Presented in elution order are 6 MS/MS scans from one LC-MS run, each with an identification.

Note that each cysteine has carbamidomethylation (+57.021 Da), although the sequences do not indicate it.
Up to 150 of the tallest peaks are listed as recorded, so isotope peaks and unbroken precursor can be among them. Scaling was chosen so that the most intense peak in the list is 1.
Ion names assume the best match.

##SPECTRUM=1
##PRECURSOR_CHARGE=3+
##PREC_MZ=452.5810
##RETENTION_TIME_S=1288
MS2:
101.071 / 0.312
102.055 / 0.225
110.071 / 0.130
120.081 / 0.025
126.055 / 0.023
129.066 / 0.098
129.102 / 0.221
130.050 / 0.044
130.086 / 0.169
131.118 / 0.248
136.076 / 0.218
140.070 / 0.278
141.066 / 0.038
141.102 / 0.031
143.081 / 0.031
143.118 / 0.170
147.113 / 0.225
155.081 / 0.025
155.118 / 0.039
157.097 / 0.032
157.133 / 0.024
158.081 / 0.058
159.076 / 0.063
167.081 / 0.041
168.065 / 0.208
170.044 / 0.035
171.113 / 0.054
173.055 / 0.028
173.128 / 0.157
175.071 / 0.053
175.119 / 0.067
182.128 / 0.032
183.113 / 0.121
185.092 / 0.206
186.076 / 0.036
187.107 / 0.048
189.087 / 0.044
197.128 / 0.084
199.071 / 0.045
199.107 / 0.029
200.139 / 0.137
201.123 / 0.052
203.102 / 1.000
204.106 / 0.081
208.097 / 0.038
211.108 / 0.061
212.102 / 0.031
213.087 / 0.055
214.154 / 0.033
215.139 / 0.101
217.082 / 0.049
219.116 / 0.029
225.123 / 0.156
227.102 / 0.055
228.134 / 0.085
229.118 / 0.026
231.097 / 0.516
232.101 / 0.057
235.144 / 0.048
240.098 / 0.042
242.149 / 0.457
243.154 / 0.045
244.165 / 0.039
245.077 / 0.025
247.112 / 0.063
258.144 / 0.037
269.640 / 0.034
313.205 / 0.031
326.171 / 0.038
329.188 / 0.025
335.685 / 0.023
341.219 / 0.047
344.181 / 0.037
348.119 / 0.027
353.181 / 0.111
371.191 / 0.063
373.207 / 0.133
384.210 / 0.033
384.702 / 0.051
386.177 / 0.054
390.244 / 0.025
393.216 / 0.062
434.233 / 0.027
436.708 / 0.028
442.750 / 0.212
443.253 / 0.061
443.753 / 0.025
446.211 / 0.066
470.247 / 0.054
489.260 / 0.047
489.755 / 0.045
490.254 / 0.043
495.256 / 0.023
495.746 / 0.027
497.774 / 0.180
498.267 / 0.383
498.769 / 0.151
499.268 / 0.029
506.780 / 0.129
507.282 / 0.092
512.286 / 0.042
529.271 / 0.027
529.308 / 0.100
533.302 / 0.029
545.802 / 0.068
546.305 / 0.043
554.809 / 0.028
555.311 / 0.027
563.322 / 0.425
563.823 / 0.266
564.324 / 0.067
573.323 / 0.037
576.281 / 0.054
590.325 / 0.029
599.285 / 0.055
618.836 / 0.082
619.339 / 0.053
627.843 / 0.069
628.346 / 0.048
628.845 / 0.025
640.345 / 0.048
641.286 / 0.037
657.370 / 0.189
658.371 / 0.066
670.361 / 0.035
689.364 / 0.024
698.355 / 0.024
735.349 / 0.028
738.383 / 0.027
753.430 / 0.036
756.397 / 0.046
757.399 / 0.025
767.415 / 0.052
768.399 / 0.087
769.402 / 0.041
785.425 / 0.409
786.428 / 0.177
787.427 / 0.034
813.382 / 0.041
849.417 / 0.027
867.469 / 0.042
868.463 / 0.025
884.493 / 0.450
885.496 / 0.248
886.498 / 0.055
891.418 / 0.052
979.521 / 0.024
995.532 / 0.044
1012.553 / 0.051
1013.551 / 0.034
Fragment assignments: a2 203.102 | b2 231.097 | int(LQ) 242.149 | y7 884.493 | y9^2 563.322 | y6 785.425 | y8-NH3^2 498.267 | immonium Q 101.071 | y9^2+i 563.823 | y7+i 885.496 | immonium E 102.055 | y1 147.113 | y1-H2O 129.102 | y7^2 442.750 | y5 657.370 | y8-H2O^2 497.774 | y6+i 786.428 | y1-NH3 130.086 | y8-NH3^2+i 498.769 | int(QV-CO) 200.139 | y3 373.207 | y8^2 506.780 | int(ELQ-H2O) 353.181 | y4 529.308 | y8^2+i 507.282 | y6-NH3 768.399 | int(QV) 228.134 | y10-H2O^2 618.836 | a2+i 204.106 | y10^2 627.843 | y9^2+2i 564.324 | y5+i 658.371 | int(ELQ) 371.191 | y6^2 393.216 | y7^2+i 443.253 | b2+i 232.101 | y7+2i 886.498 | b2-H2O 213.087 | int(PE) 227.102 | y10-H2O^2+i 619.339 | y6-H2O 767.415 | y8 1012.553 | y6-NH3^2 384.702 | y10^2+i 628.346 | y5-NH3 640.345 | y3^2 187.107 | int(LQV) 341.219 | int(LQ)+i 243.154 | y8-NH3 995.532 | y4-NH3 512.286 | y7-NH3 867.469 | y6-NH3+i 769.402 | b3-H2O 326.171 | b3 344.181 | y2-H2O 258.144 | y6+2i 787.427 | y8+i 1013.551 | int(LQ-CO) 214.154 | y6-H2O^2 384.210 | y8-NH3^2+2i 499.268 | int(PE-CO) 199.107 | y9-NH3^2 554.809 | y9-NH3^2+i 555.311 | y7-NH3^2 434.233 | y5^2 329.188 | y7^2+2i 443.753 | y10^2+2i 628.845
Candidate peptides:
1. TELQVQQRPEK, high
Modified residues: none
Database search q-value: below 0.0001
Source protein: Tripartite motif containing 35-28 (trim35-28, A0A671WH86)
Order not fixed by the main ion series: P9-E10

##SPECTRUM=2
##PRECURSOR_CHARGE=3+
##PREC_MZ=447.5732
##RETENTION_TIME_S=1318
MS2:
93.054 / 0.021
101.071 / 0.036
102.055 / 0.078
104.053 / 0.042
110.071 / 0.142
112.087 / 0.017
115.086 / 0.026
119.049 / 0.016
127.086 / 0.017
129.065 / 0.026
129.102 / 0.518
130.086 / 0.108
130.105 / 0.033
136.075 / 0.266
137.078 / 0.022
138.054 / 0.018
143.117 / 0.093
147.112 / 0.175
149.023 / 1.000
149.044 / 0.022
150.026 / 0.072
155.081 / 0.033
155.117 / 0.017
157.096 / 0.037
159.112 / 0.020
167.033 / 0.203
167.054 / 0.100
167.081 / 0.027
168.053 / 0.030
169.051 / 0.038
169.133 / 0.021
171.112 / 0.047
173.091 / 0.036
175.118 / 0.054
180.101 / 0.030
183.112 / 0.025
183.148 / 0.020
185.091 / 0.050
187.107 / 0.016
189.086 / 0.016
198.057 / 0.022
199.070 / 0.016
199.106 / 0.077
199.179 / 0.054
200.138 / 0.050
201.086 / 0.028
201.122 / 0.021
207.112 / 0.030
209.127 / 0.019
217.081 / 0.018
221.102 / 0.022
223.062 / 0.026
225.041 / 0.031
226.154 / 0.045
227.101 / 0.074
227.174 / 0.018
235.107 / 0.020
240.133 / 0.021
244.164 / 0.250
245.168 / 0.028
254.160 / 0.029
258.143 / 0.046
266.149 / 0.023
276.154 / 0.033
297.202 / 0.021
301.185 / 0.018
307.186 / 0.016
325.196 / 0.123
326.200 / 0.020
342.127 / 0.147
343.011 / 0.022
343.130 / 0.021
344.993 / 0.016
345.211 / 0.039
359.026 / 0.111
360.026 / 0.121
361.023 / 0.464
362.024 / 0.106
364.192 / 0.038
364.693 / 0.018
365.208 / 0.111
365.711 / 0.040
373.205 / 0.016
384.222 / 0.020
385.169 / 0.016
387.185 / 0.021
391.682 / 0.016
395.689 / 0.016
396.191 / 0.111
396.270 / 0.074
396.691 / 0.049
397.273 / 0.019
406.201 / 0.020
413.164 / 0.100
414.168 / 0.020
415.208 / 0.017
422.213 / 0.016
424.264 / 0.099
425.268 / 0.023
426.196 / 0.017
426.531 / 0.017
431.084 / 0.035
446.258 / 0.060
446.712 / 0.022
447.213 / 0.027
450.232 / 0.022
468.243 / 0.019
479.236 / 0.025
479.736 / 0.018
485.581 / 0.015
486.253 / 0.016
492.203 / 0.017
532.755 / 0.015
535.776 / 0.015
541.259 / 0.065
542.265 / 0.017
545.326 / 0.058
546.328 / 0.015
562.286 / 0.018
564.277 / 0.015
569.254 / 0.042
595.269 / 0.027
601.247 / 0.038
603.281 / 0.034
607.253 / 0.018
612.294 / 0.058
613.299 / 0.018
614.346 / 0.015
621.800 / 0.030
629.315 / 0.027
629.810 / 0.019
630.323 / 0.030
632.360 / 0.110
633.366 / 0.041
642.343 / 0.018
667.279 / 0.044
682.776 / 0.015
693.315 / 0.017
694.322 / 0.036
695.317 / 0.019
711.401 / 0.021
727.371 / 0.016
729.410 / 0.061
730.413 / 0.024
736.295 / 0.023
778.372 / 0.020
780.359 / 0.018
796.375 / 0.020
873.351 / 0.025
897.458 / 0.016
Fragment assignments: y1-H2O 129.102 | y2 244.164 | y1 147.112 | y7^2 365.208 | y6 632.360 | y1-NH3 130.086 | immonium E 102.055 | b5 541.259 | y7 729.410 | b6 612.294 | y5 545.326 | b2 200.138 | y2-H2O 226.154 | y6+i 633.366 | y7^2+i 365.711 | y3 345.211 | y1-H2O+i 130.105 | y2+i 245.168 | b6-NH3 595.269 | b2-NH3 183.112 | y7+i 730.413 | y7-H2O 711.401 | b8 796.375 | b8-H2O 778.372 | y11-H2O^2 562.286 | b6+i 613.299 | b5+i 542.265 | y9-H2O 897.458 | y5+i 546.328 | y6-H2O 614.346
Candidate peptides:
1. AKPEDAPSVTTPK, high
Modified residues: none
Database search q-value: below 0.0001
Source protein: RB binding protein 6, ubiquitin ligase (RBBP6, A0A671V6H2)
Order not fixed by the main ion series: A1-K2, P3-D5, V9-T10

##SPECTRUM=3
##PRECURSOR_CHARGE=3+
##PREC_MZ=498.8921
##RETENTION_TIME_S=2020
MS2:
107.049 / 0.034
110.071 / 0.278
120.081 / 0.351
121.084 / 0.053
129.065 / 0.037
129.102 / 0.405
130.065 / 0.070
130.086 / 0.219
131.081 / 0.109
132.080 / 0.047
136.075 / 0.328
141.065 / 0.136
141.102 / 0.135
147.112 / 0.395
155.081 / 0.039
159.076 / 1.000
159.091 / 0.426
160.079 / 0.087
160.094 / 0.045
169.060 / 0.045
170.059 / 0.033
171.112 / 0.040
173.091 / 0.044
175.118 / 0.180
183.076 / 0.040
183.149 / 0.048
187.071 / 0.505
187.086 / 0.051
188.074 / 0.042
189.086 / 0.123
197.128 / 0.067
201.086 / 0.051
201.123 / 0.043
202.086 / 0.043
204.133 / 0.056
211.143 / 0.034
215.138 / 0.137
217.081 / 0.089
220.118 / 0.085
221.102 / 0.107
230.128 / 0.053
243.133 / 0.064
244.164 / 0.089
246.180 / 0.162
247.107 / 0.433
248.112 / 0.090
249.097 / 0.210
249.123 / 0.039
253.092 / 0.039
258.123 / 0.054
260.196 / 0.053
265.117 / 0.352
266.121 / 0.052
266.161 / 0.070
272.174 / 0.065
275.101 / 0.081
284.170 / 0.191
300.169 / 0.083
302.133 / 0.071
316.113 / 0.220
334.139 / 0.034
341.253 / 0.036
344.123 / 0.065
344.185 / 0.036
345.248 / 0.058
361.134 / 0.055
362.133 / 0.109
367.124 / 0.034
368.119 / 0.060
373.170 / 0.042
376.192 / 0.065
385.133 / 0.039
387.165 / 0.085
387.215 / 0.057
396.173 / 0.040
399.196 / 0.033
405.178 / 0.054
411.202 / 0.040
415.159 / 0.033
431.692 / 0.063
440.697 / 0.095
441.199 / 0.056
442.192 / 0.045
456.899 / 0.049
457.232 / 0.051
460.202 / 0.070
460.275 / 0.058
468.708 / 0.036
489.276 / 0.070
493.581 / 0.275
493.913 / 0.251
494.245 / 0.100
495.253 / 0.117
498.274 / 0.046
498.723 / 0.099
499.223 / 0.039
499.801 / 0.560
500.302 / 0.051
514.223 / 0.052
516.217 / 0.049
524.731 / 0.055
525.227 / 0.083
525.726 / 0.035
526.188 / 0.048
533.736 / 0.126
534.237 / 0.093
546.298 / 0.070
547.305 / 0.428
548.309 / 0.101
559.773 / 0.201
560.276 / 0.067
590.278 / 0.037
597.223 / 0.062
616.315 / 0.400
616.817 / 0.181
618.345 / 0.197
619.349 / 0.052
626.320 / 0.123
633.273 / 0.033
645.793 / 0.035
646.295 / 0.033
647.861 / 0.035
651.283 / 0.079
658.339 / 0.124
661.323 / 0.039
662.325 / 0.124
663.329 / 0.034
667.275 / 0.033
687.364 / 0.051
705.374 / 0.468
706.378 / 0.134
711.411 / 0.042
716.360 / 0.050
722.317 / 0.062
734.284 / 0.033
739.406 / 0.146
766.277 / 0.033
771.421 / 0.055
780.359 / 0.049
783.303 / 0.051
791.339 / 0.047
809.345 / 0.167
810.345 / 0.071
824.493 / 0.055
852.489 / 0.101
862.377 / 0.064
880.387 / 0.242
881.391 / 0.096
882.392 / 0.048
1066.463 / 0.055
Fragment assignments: a2 159.076 | b2 187.071 | immonium W 159.091 | y1-H2O 129.102 | y1 147.112 | immonium H 110.071 | y8 880.387 | b3 316.113 | y1-NH3 130.086 | y2 284.170 | y7 809.345 | y9^2 533.736 | y8+i 881.391 | y8^2 440.697 | y9^2+i 534.237 | a2+i 160.079 | y9-NH3^2 525.227 | y5 651.283 | y7+i 810.345 | y2-H2O 266.161 | y8-H2O 862.377 | y8-H2O^2 431.692 | y6 722.317 | int(HDD) 368.119 | y8^2+i 441.199 | y9 1066.463 | y9-H2O^2 524.731 | y7^2 405.178 | y4 514.223 | y8+2i 882.392 | y7-H2O 791.339 | b2-H2O 169.060 | immonium W+i 160.094 | b2+i 188.074 | y7-H2O^2 396.173 | y10^2 590.278 | y9-NH3^2+i 525.726 | y11-H2O^2 645.793 | y11-H2O^2+i 646.295 | y3 399.196 | y5-H2O 633.273
Candidate peptides:
1. DAELWASAHDDHK, high
Modified residues: none
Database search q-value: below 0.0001
Source protein: Saxitoxin and tetrodotoxin-binding protein 1-like (LOC115577674, A0A671UWA6)
Order not fixed by the main ion series: D1-A2
Probable co-eluting peptide: EYSASDVVK, 2+, precursor 499.25. Ions: y2 246.180 | y3 345.248 | y4 460.275 | y5 547.305 | y6 618.345 | y7 705.374

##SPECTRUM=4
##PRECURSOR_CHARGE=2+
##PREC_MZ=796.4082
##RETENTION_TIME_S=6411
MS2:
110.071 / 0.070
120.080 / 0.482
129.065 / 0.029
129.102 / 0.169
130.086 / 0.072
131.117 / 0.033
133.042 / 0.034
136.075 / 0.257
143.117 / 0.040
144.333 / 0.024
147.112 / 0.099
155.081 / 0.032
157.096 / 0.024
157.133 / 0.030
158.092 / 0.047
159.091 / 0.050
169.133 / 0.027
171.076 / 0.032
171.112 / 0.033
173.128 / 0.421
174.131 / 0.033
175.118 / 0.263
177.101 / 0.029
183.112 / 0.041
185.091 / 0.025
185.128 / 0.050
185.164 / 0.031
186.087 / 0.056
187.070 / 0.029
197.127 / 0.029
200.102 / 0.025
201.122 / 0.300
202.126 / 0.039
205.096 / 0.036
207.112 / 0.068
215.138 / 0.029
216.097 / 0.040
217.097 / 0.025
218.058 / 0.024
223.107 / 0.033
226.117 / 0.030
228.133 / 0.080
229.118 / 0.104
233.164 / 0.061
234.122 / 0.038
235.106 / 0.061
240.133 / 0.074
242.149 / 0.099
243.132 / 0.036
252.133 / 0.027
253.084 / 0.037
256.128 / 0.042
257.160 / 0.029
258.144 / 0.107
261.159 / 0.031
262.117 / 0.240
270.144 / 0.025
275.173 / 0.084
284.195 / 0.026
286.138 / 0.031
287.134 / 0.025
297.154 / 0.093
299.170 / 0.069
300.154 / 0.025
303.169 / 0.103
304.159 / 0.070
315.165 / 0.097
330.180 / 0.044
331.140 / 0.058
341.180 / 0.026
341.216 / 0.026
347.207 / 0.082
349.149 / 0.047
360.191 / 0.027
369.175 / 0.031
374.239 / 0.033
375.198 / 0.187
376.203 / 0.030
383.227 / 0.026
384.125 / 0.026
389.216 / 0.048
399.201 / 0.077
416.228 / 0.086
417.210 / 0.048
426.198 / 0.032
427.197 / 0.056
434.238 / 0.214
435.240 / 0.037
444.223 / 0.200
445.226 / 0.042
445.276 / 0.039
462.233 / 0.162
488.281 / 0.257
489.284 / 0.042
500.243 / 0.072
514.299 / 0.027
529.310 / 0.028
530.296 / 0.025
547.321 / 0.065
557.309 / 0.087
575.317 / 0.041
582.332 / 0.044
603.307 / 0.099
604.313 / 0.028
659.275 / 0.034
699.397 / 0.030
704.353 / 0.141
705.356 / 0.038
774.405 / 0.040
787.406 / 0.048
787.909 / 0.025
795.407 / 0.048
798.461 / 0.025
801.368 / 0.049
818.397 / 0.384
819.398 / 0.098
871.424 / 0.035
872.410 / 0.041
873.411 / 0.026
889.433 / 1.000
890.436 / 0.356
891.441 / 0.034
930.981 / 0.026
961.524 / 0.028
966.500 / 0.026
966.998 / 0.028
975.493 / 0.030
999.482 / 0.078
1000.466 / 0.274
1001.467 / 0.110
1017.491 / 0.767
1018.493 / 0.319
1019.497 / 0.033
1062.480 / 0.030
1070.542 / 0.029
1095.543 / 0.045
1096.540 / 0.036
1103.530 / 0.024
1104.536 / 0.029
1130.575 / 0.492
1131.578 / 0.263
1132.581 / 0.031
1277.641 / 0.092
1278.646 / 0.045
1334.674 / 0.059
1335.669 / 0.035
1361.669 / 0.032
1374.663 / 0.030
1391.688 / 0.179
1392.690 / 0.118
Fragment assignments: y8 889.433 | y9 1017.491 | y10 1130.575 | immonium F 120.080 | a2 173.128 | y7 818.397 | y8+i 890.436 | y9+i 1018.493 | b2 201.122 | y9-NH3 1000.466 | y1 175.118 | y10+i 1131.578 | y4 488.281 | int(GGF) 262.117 | a5 434.238 | b5-H2O 444.223 | y3 375.198 | y13 1391.688 | b5 462.233 | y6 704.353 | y13+i 1392.690 | y9-NH3+i 1001.467 | b3 258.144 | int(DL) 229.118 | y5 603.307 | int(LQ) 242.149 | y7+i 819.398 | b4 315.165 | b4-H2O 297.154 | y11 1277.641 | b6-H2O 557.309 | int(LGG) 228.133 | y9-H2O 999.482 | b3-H2O 240.133 | y9-H2O^2 500.243 | y2 304.159 | a6 547.321 | int(FL-CO) 233.164 | y12 1334.674 | int(AN) 186.087 | int(LA) 185.128 | y7-NH3 801.368 | int(FLQ) 389.216 | parent-H2O^2 787.406 | y1-NH3 158.092 | y11+i 1278.646 | b5-H2O+i 445.226 | y4+i 489.284 | b2-H2O 183.112 | b6 575.317 | y8-NH3 872.410 | b8 774.405 | int(NT) 216.097 | int(LG-CO) 143.117 | b2+i 202.126 | y6+i 705.356 | a5+i 435.240 | int(GF) 205.096 | y12+i 1335.669 | b9-NH3 871.424 | y8+2i 891.441 | int(LG) 171.112 | a2+i 174.131 | y9+2i 1019.497 | y10+2i 1132.581 | int(FL) 261.159 | y3+i 376.203 | y13-NH3 1374.663 | int(LA-CO) 157.133 | b11 1104.536 | int(GF-CO) 177.101 | y5+i 604.313 | y8-NH3+i 873.411 | int(DLA) 300.154 | parent-H2O^2+i 787.909 | y2-NH3 287.134 | int(QA) 200.102
Candidate peptides:
1. SLGGFLQANTDLAER, high
Modified residues: none
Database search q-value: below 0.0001
Source protein: Uncharacterized protein (c21hxorf38, A0A671WWD9)
Order not fixed by the main ion series: S1-L2

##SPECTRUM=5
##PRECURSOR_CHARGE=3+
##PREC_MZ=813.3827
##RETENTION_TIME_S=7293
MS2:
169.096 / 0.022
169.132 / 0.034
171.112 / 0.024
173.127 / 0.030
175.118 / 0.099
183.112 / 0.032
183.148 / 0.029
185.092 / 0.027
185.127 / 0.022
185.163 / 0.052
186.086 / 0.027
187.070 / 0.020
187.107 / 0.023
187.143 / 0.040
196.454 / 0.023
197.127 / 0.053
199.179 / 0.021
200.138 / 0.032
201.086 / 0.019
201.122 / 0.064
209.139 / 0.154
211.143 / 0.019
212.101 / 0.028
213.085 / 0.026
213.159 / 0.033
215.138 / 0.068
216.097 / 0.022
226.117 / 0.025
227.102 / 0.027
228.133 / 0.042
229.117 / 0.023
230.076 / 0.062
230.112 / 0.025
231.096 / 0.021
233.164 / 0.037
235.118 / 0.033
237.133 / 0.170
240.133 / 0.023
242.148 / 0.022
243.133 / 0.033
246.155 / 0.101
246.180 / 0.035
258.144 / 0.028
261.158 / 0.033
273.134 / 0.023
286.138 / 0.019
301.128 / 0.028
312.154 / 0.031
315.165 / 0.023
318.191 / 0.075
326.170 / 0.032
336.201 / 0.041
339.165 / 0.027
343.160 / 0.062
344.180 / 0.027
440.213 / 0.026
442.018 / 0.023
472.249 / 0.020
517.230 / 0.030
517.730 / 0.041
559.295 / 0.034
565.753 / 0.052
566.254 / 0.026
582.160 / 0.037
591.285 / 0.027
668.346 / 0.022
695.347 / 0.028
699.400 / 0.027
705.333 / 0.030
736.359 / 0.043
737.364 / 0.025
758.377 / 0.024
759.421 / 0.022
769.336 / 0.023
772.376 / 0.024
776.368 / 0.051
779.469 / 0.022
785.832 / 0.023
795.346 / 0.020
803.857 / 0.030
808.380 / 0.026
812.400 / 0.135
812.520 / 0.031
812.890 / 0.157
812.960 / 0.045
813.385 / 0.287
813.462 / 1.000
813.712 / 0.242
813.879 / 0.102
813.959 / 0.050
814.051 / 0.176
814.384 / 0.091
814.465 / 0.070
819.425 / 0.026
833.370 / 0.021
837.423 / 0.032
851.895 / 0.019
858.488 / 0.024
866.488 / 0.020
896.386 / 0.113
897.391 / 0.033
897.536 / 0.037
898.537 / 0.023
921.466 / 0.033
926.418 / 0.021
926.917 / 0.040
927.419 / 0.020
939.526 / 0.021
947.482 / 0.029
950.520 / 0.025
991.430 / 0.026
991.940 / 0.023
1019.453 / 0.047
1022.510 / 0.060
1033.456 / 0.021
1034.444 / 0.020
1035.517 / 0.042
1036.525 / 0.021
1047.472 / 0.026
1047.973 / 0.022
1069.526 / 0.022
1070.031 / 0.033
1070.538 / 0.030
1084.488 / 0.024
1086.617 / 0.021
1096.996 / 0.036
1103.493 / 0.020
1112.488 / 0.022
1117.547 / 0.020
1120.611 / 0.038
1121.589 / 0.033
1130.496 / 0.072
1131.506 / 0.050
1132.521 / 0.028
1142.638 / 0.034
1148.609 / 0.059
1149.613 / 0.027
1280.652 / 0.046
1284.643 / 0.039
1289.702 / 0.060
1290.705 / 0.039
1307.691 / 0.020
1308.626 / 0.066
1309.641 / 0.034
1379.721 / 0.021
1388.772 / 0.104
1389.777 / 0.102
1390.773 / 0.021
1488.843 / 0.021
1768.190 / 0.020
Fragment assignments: parent^3 813.385 | parent^3+i 813.712 | parent^3+2i 814.051 | y7 896.386 | y2 246.155 | y1 175.118 | parent^3+3i 814.384 | y9 1130.496 | b11 1308.626 | b10 1148.609 | y9^2 565.753 | y9+i 1131.506 | y6 736.359 | b9 1035.517 | a10 1120.611 | a2 233.164 | b18^2 1096.996 | b11+i 1309.641 | y7+i 897.391 | b2 261.158 | y8^2 517.230 | b10+i 1149.613 | y9^2+i 566.254 | y6+i 737.364 | y9-H2O 1112.488 | y8 1033.456 | b9+i 1036.525 | y4 472.249 | y13^2 795.346 | int(VEG) 286.138 | b14^2 851.895
Candidate peptides:
1. FLADRFVEGICPHCTYPEAR, fairly high
Modified residues: only the fixed ones
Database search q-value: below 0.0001
Source protein: Methionine--tRNA ligase, cytoplasmic (MARS1, A0A671Y775)
Order not fixed by the main ion series: F1-L2, A3-V7, E8-G9, T15-Y16, P17-E18

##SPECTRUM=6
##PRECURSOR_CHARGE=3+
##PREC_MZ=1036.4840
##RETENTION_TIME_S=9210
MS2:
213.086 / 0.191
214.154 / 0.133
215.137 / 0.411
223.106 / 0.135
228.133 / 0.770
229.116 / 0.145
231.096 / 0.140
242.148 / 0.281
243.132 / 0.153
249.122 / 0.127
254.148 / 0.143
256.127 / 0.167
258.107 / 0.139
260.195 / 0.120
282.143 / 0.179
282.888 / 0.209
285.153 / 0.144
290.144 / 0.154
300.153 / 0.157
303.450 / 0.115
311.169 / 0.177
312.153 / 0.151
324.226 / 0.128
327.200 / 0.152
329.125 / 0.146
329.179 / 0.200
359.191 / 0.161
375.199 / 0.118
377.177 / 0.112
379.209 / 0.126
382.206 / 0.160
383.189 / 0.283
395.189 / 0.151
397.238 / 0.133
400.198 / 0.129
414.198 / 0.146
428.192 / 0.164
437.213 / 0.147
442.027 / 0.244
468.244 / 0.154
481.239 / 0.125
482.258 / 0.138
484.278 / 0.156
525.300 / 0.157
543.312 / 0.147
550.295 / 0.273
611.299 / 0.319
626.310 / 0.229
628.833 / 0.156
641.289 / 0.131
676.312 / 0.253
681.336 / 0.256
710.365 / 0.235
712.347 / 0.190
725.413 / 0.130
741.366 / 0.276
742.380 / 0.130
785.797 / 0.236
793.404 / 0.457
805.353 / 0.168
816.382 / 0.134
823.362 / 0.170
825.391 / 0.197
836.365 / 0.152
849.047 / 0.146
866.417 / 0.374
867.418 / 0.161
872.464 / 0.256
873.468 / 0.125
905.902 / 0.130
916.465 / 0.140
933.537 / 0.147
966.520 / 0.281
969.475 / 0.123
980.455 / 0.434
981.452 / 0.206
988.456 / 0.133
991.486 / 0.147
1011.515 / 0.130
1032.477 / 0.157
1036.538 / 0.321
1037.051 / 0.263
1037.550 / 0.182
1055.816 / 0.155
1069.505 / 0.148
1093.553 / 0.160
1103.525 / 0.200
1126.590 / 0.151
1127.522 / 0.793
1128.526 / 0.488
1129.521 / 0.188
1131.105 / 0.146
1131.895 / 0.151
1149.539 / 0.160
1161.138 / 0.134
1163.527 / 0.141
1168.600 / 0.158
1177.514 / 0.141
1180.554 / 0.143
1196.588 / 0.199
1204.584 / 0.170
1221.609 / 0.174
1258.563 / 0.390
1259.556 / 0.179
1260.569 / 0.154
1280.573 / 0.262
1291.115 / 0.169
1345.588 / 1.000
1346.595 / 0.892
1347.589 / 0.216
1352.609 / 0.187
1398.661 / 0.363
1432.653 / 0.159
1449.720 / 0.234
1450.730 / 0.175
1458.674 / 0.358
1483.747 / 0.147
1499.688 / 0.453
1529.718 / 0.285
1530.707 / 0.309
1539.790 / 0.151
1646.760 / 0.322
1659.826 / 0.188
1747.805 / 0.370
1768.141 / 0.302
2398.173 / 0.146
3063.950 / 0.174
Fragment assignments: y11 1345.588 | y11+i 1346.595 | y9 1127.522 | y9+i 1128.526 | y8 980.455 | y10 1258.563 | y7 866.417 | y12 1458.674 | y13 1529.718 | y4 550.295 | b12 1280.573 | y5 681.336 | b7-H2O 676.312 | y11+2i 1347.589 | y8+i 981.452 | int(QSL) 329.179 | y9+2i 1129.521 | y10+i 1259.556 | int(EAV-H2O) 282.143 | int(QSL-H2O) 311.169 | b8 823.362 | b8-H2O 805.353 | b5-H2O 428.192 | y7+i 867.418 | int(GTVT) 359.191 | int(EAV) 300.153 | y2 290.144 | y10+2i 1260.569 | y3 437.213 | b4-H2O 329.125
Candidate peptides:
1. GMGTVTFEQSLEAVQAISMFNGQMLFDR, fairly high
Modified residues: none
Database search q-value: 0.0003
Source protein: Myelin expression factor 2 (MYEF2, A0A671XRN9)
Order not fixed by the main ion series: G1-E8, Q9-E12, A13-Q15, G22-Q23, D27-R28

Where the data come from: The biological material was derived from Sparus aurata. Conditions of this sample: material: skin mucus; treatment: hypoxia. Enzymatic digestion was performed using trypsin. The mass spectrometer was Q Exactive.